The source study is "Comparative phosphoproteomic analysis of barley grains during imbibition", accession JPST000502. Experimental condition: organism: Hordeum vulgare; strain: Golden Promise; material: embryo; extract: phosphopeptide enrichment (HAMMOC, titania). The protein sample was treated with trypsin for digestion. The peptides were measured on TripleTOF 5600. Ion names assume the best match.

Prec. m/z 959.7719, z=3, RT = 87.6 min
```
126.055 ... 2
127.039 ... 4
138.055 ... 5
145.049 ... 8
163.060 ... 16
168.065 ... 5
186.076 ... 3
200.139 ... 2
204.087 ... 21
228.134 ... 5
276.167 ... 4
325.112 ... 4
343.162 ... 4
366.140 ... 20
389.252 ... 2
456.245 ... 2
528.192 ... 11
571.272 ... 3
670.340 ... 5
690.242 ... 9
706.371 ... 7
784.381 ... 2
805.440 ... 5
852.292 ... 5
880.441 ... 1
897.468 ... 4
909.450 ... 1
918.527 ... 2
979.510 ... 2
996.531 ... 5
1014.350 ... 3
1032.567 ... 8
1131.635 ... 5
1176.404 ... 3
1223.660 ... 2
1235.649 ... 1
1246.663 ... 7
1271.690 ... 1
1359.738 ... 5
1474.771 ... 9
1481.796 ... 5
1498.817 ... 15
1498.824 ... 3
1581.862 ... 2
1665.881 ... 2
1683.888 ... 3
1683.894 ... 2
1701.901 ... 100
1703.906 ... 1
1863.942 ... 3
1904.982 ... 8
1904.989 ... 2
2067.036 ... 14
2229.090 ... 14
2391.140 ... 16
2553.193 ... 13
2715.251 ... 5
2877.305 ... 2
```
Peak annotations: 276.167 -> y_2; 389.252 -> y_3; 1271.690 -> y_11; 228.134 -> b_2; 343.162 -> b_3; 456.245 -> b_4; 571.272 -> b_5; 670.340 -> b_6; 784.381 -> b_7; 897.468 -> b_8; 996.531 -> b_9; 1223.660 -> b_11; 880.441 -> b_8-NH3; 979.510 -> b_9-NH3; 200.139 -> a_2; 138.055 -> ox HexNAc fragment; 168.065 -> ox HexNAc-2H2O; 186.076 -> ox HexNAc-H2O; 204.087 -> ox HexNAc; 366.140 -> ox HexHexNAc; 528.192 -> ox Hex2HexNAc; 1498.824 -> Y0; 1701.901 -> Y1; 1904.982 -> Y2; 2067.036 -> Y3; 2229.090 -> Y4; 2391.140 -> Y5; 2877.305 -> prec
Best match: NLDLDVNLVN(+1378.48)ITR
Posterior probability: 0.90
Modifications: an N-glycan of composition HexNAc2Hex6 on N10; Elemental formula: C116H197N21O62; Calculated mass: 2876.2908 Da; Explained intensity: 63%; Bonds covered: 10 of 12; Order taken from the database: N1-L2, T12-R13